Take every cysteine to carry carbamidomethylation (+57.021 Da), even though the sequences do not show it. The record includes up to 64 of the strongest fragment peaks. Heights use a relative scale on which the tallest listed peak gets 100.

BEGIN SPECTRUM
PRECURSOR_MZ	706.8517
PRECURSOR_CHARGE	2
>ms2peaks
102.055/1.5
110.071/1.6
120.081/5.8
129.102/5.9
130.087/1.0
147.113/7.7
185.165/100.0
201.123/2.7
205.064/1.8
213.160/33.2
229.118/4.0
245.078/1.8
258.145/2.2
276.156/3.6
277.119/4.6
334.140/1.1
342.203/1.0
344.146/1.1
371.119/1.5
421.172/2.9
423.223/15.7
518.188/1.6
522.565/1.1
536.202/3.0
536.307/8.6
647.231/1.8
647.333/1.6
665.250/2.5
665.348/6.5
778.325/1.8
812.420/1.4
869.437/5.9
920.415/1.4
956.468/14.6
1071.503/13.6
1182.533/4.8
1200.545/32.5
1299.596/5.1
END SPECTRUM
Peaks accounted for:
  102.055 Imm-E
  120.081 Imm-F
  129.102 y1-H2O
  130.087 y1-NH3
  147.113 y1
  185.165 a2
  201.123 VE-CO internal
  213.160 b2
  229.118 VE internal
  245.078 ED internal
  258.145 y2-H2O
  276.156 y2
  277.119 FE internal
  334.140 GFE internal
  342.203 b3
  344.146 VED internal
  421.172 SGFE internal
  423.223 y3
  536.307 y4
  647.333 y5-H2O
  665.348 y5
  812.420 y6
  869.437 y7
  956.468 y8
  1071.503 y9
  1182.533 y10-H2O
  1200.545 y10
  1299.596 y11
Match: LVEDSGFEIFEK, 0.99
Modifications: none
Calculated monoisotopic mass: 1411.6871 Da
Precursor mass error: +1.2 ppm
Matched intensity: 94%
Cleavages seen: 11 of 11
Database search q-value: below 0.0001
From protein: Putative methyltransferase type 11 (NVIE_007720, A0A060HN51)
Taxon: Nitrososphaera viennensis
Stretches of unproven order: none

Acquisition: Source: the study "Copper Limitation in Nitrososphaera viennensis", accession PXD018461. Species of origin: Nitrososphaera viennensis EN76. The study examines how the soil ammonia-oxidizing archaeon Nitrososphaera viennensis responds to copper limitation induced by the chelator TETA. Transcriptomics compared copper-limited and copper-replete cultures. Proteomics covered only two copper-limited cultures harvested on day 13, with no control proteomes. Conditions of this sample: strain: EN76; material: cells; treatment: copper limitation (TETA chelator); time: 13 days; extract: TRIzol protein extract. Proteolysis: trypsin. Data acquired on Q Exactive Plus. Peaks come from MaxQuant's processed lists, in which most multiply charged fragments are given as 1+.